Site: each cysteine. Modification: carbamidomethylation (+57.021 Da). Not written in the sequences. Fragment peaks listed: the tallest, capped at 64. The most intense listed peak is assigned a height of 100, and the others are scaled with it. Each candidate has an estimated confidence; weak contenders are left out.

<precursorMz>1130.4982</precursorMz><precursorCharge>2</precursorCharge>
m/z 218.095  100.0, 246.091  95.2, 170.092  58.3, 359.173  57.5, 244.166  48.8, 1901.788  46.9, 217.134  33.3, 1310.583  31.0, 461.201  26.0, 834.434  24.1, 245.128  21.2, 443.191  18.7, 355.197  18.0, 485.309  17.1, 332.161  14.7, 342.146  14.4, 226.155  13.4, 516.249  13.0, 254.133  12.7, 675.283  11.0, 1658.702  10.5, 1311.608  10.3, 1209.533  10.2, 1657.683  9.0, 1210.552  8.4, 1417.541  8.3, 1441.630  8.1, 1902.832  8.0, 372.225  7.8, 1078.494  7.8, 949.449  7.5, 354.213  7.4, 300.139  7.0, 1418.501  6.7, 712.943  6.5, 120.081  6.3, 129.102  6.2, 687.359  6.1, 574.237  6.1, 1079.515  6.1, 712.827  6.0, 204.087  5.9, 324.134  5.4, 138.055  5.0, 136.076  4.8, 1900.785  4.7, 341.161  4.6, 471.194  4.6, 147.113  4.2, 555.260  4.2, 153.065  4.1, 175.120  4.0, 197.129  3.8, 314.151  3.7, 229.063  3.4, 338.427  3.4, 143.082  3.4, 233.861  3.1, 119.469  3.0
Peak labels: 218.095 [a2+] | 246.091 [b2+] | 359.173 [b3+] | 244.166 [y2+] | 217.134 [PF-CO internal] | 1310.583 [y11+] | 461.201 [PFSE internal] | 834.434 [y7+] | 245.128 [PF internal] | 355.197 [y3-NH3+] | 485.309 [y4+] | 332.161 [PFS internal] | 342.146 [b3-NH3+] | 226.155 [y2-H2O+] | 1209.533 [y10+] | 1657.683 [y14+] | 1441.630 [y12+] | 372.225 [y3+] | 1078.494 [y9+] | 949.449 [y8+] | 354.213 [y3-H2O+] | 120.081 [F immonium] | 129.102 [y1-H2O+] | 687.359 [y6+] | 341.161 [b3-H2O+] | 147.113 [y1+] | 314.151 [PFS-H2O internal] | 229.063 [b2-NH3+]
Top candidate: NMIPFSEMTMEDFSDIQPK, almost certain
Chemical formula: C98H150N22O33S3; Calculated monoisotopic mass: 2258.9898 Da; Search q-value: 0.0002; Protein: ATP synthase subunit d, mitochondrial (LOC410557, A0A7M7GTN2); Measured neutral mass: 2258.982 Da; Order not fixed by the main ion series: N1-M2, P4-F5, S6-E7, S14-D15

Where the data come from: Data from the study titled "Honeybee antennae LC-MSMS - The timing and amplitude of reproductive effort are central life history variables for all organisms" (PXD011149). Source organism: Apis mellifera. The enzyme used for digestion was trypsin. The peptides were measured on Q Exactive.